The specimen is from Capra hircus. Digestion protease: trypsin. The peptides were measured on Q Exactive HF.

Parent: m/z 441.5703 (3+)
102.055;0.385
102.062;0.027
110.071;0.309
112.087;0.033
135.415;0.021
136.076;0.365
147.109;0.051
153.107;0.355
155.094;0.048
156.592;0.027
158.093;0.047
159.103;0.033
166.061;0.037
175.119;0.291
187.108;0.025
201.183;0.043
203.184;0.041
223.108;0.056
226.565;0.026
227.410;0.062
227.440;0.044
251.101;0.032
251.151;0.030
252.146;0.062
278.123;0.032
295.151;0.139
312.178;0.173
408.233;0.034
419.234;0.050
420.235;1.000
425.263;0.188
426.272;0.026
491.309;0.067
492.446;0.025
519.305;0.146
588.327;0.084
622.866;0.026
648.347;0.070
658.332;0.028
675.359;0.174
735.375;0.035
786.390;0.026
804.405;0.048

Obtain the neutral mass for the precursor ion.
From (m/z − 1.00728) × 3 we get 1321.689 Da.

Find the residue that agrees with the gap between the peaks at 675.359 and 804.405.
The match is glutamate (E): gap 129.046, residue mass 129.043.

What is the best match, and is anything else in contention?
[iTRAQ8plex]-DVESYIHR (confidence 99%)

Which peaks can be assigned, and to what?
102.055: immonium E | 110.071: immonium H | 112.087: immonium R-NH3 | 136.076: immonium Y | 156.592: y2(2+) | 158.093: y1-NH3 | 175.119: y1 | 223.108: internal-SY-CO | 251.101: internal-SY | 251.151: internal-IH | 295.151: y2-NH3 | 312.178: y2 | 408.233: y3-NH3 | 420.235: b1 | 425.263: y3 | 491.309: a2 | 519.305: b2 | 588.327: y4 | 648.347: b3 | 658.332: y5-NH3 | 675.359: y5 | 735.375: b4 | 786.390: y6-H2O | 804.405: y6

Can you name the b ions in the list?
b1, b2, b3 and b4.

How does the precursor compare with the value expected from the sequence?
Calculated m/z 441.5717 implies an error of -3.2 ppm.

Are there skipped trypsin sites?
No.

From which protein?
Nucleolar RNA helicase 2 (DDX21, A0A452DKJ9), residues 488 to 495; number of other genes with the same peptide: 2.